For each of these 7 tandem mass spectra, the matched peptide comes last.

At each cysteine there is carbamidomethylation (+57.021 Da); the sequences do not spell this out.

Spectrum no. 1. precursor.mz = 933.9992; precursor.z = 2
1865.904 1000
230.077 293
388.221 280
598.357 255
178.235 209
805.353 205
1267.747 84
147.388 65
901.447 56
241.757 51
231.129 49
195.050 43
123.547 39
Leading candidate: DNIQESLNNLKPLPGSK
Match probability: 0.90
Calculated mass: 1865.9847 Da
Precursor error: -0.5 ppm
Intensity explained: 35%
Order not fixed by the main ion series: D1-N2, I3-E5, S6-K11, P12-L13, P14-K17
Fragment assignments:
230.077  b2
388.221  y4
598.357  y6
1267.747  y12

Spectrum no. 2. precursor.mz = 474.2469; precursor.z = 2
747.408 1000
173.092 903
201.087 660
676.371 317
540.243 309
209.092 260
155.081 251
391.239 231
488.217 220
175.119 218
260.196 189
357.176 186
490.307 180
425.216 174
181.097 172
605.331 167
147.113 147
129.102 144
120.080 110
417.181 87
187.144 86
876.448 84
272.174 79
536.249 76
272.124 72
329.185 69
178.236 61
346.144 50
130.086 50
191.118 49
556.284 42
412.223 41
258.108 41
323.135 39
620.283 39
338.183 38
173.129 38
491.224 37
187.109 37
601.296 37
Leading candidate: AEAADVMIK
Match probability: 0.99
Calculated mass: 946.4794 Da
Precursor error: -0.1 ppm
Intensity explained: 64%
Protein's organism: Trichoplusia ni
Order not fixed by the main ion series: none
Fragment assignments:
129.102  y1-H2O
130.086  y1-NH3
147.113  y1
173.092  a2
201.087  b2
258.108  internal-AAD
260.196  y2
272.124  b3
346.144  internal-DVM
357.176  internal-AADV
391.239  y3
417.181  internal-ADVM
490.307  y4
605.331  y5
676.371  y6
747.408  y7
876.448  y8

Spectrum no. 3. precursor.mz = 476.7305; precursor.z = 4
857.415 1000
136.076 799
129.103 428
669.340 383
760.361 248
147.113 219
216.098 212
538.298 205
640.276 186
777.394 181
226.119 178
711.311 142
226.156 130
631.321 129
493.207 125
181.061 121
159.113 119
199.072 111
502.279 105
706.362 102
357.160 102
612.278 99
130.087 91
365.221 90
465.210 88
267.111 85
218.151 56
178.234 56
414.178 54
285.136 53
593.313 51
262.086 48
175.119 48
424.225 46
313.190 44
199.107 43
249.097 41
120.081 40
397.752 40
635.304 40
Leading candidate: SQSPKPQMYPEEHFAK
Match probability: 0.99
Calculated mass: 1902.8934 Da
Precursor error: -0.3 ppm
Intensity explained: 74%
Protein's organism: Trichoplusia ni
Order not fixed by the main ion series: S1-Q2, S3-Y9
Fragment assignments:
120.081  immonium F
129.103  y1-H2O
130.087  y1-NH3
136.076  immonium Y
147.113  y1
199.072  b2-NH3
216.098  b2
218.151  y2
226.119  internal-PQ
226.156  internal-PK
249.097  internal-EH-H2O
267.111  internal-EH
285.136  internal-HF
313.190  internal-SPK
357.160  internal-PQM
365.221  y3
414.178  internal-EHF
493.207  internal-PEEH
502.279  y4
631.321  y5
635.304  prec^3
640.276  internal-PEEHF
711.311  internal-PEEHFA
760.361  y6
857.415  y7

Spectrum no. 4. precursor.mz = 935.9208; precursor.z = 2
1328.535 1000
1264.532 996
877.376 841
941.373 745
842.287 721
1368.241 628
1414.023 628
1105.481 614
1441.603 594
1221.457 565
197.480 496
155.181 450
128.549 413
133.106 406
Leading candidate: LSASALCNIVDM[+15.9949]CSDAK
Match probability: 0.90
Calculated mass: 1869.8271 Da
Precursor error: -0.0 ppm
Intensity explained: 54%
Protein's organism: Trichoplusia ni
Order not fixed by the main ion series: L1-A5, C7-I9, D11-K17
Fragment assignments:
842.287  y7
877.376  y8-CH4SO
941.373  y8
1264.532  y11-CH4SO
1328.535  y11
1441.603  y12

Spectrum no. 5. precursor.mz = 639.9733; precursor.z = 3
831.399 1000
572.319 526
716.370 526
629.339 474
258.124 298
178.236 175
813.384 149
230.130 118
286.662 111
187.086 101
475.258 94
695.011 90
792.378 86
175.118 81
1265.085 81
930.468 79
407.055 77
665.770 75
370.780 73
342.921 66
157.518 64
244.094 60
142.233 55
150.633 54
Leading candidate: AWGATQGAGTSVDSGPAQTR
Match probability: 0.90
Calculated mass: 1916.8977 Da
Precursor error: +0.2 ppm
Intensity explained: 77%
Protein's organism: Trichoplusia ni
Order not fixed by the main ion series: A1-W2, G3-S11, A17-T19
Fragment assignments:
175.118  y1
230.130  a2
258.124  b2
286.662  y5^2
475.258  y4
572.319  y5
629.339  y6
716.370  y7
813.384  y8-H2O
831.399  y8
930.468  y9

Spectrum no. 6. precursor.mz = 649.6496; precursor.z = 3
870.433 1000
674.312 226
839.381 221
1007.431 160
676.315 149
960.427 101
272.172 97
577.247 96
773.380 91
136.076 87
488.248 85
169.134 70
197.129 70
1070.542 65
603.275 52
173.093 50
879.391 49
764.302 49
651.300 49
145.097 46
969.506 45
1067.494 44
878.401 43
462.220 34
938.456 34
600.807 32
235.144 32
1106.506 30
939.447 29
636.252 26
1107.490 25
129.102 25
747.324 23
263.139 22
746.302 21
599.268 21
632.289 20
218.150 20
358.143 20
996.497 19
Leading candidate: TAMSNMQITVPVADSEPR
Match probability: 0.99
Calculated mass: 1945.9237 Da
Precursor error: +1.7 ppm
Intensity explained: 63%
Protein's organism: Trichoplusia ni
Order not fixed by the main ion series: T1-A2, M3-M6, S15-E16, P17-R18
Fragment assignments:
145.097  a2
169.134  internal-VP-CO
173.093  b2
197.129  internal-VP
272.172  y2
488.248  y4
599.268  internal-PVADSE
603.275  y5
636.252  b6
674.312  y6
746.302  b7-H2O
764.302  b7
773.380  y7
870.433  y8
960.427  b9-H2O
969.506  y9
1070.542  y10

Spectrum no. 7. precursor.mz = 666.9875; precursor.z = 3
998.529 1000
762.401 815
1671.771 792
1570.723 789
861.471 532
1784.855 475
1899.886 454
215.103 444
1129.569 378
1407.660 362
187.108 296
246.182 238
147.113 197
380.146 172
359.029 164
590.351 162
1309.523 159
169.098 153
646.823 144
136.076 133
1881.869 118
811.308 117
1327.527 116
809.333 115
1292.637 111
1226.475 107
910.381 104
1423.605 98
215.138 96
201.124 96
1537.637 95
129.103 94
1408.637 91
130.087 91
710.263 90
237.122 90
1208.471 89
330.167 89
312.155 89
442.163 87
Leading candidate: VDLTYDYMHVGDSASVVK
Match probability: 0.99
Calculated mass: 1997.9404 Da
Precursor error: +0.1 ppm
Intensity explained: 83%
Order not fixed by the main ion series: G11-D12, S13-V16
Fragment assignments:
129.103  y1-H2O
130.087  y1-NH3
136.076  immonium Y
147.113  y1
187.108  a2
215.103  b2
215.138  internal-LT
246.182  y2
312.155  internal-DLT-H2O
330.167  internal-DLT
380.146  internal-TYD
442.163  internal-YDY
590.351  y6
646.823  y12^2
762.401  y8
861.471  y9
998.529  y10
1129.569  y11
1292.637  y12
1407.660  y13
1570.723  y14
1671.771  y15
1784.855  y16
1881.869  y17-H2O
1899.886  y17

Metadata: Species in the dataset: Spodoptera frugiperda and Trichoplusia ni. For digestion, trypsin was used. Fragments with a clear isotope pattern were recalculated as singly charged ions.